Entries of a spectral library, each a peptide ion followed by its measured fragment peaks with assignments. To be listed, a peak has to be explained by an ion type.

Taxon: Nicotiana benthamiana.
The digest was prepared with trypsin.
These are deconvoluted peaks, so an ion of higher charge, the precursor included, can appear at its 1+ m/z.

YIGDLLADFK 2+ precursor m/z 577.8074
120.081	18	imm F
129.102	12	y(1)-H2O+
136.076	100	imm Y
147.113	14	y(1)+
199.180	15	internal-LL-CO
227.175	25	internal-LL
249.160	86	a(2)+
277.154	9	b(2)+
286.139	12	internal-IGD
294.181	28	y(2)+
399.224	5	internal-IGDL
409.207	10	y(3)+
480.245	12	y(4)+
593.329	9	y(5)+
706.414	8	y(6)+
878.462	77	y(8)+
991.546	8	y(9)+
Confidence: firm, 99%

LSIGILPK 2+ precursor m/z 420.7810
129.102	14	y(1)-H2O+
130.086	6	y(1)-NH3+
147.113	12	y(1)+
173.128	55	a(2)+
201.123	43	b(2)+
226.155	11	y(2)-H2O+
244.165	99	y(2)+
284.197	15	internal-IGI
353.218	6	b(4)-H2O+
357.250	22	y(3)+
371.229	14	b(4)+
527.354	64	y(5)+
640.438	77	y(6)+
727.470	100	y(7)+
Confidence: firm, 99%

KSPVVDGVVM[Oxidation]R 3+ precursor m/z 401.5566
175.119	70	y(1)+
258.156	19	y(2)-CH4SO+
272.124	20	internal-VDG
284.160	15	internal-SPV
296.197	16	internal-PVV
322.154	24	y(2)+
357.224	99	y(3)-CH4SO+
394.244	13	b(4)-H2O+
412.255	66	b(4)+
421.222	100	y(3)+
511.323	19	b(5)+
513.314	42	y(5)-CH4SO+
577.313	27	y(5)+
628.341	48	y(6)-CH4SO+
683.372	20	b(7)+
692.339	24	y(6)+
Confidence: firm, 99%

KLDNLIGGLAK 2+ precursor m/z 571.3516
101.108	6	a(1)+
129.102	100	y(1)-H2O+
130.086	21	y(1)-NH3+
147.113	32	y(1)+
218.150	21	y(2)+
228.134	6	internal-IGG
242.186	5	b(2)+
343.161	8	internal-LDN
357.213	8	b(3)+
388.255	6	y(4)+
445.277	27	y(5)+
558.361	21	y(6)+
567.316	6	b(5)-NH3+
584.339	6	b(5)+
671.445	7	y(7)+
785.487	16	y(8)+
811.468	12	b(8)+
900.515	42	y(9)+
924.551	9	b(9)+
995.589	7	b(10)+
1013.599	31	y(10)+
Confidence: firm, 99%